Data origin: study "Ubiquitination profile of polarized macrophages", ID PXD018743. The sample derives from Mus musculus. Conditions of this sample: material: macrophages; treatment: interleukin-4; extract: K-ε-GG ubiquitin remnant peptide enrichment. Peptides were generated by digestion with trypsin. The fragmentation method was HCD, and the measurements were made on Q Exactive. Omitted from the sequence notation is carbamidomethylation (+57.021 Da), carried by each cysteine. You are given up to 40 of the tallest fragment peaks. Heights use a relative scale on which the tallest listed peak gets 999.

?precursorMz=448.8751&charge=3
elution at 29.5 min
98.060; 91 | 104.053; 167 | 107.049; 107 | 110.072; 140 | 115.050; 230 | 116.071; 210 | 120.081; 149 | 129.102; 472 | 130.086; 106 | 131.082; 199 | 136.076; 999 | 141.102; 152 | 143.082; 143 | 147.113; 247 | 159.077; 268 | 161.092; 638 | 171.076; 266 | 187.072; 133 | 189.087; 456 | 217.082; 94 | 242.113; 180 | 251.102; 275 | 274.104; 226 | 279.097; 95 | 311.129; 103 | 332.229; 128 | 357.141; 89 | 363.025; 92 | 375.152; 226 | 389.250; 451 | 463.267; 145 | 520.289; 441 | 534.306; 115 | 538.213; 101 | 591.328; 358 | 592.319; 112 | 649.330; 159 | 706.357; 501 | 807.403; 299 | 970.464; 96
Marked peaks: 136.076 is imm Y, 161.092 is a2, 706.357 is y5, 129.102 is y1-H2O, 189.087 is b2, 389.250 is y2, 520.289 is y3, 591.328 is y4, 807.403 is y6, 251.102 is internal-DY-CO, 159.077 is internal-SA, 171.076 is b2-H2O, 147.113 is y1, 274.104 is internal-SAD, 375.152 is b4, 131.082 is internal-SA-CO, 242.113 is b3-H2O, 104.053 is imm M, 187.072 is internal-AD, 130.086 is y1-NH3, 538.213 is b5, 970.464 is y7, 279.097 is internal-DY, 217.082 is internal-TD, 357.141 is b4-H2O
Best candidate: TSADYTDAMK[GG]K
Estimated probability: 99%
Mods: a diglycine remnant of ubiquitin on K10; Precursor mass error: +0.5 ppm; Matched intensity: 78%; Cleavages seen: 8 of 10; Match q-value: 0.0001; Species: Mus musculus; Observed mass: 1343.603 Da